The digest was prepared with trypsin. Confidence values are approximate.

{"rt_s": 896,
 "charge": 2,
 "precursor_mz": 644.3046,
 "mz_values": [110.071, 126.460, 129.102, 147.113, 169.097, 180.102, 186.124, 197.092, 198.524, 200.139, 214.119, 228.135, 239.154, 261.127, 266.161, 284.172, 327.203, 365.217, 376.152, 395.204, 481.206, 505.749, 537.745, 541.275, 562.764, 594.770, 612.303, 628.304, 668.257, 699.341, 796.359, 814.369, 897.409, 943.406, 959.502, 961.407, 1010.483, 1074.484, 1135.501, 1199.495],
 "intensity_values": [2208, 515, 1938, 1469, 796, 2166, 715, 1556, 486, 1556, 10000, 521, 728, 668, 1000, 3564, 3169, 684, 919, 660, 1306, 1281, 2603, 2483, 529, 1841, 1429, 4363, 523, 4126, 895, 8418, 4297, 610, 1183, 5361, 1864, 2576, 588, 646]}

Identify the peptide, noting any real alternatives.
{"VNLM[Oxidation]DASGAEHK": 0.99}

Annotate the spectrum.
imm H 110.071, y1-H2O 129.102, y1 147.113, a2 186.124, b2-NH3 197.092, internal NL-CO 200.139, b2 214.119, internal NL 228.135, internal LM[Oxidation] 261.127, y2-H2O 266.161, y2 284.172, b3 327.203, internal LM[Oxidation]D 376.152, y3-H2O 395.204, y9^2+ 481.206, y10-CH4SO^2+ 505.749, y10^2+ 537.745, y5 541.275, y11^2+ 594.770, p-CH4SO^2+ 612.303, y6 628.304, y7 699.341, y8-H2O 796.359, y8 814.369, y9-CH4SO 897.409, y9 961.407, y10-CH4SO 1010.483, y10 1074.484

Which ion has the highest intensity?
m/z 214.119: b2, the first 2 residues (VN), charge 1+.

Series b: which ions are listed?
b2 and b3.

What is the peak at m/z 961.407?
Peak at m/z 961.407, assigned y9: the last 9 residues (MDASGAEHK), charge 1+.

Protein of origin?
CDC48 protein (SMACR_00109, A0A8S8ZNS3), residues 16 to 27.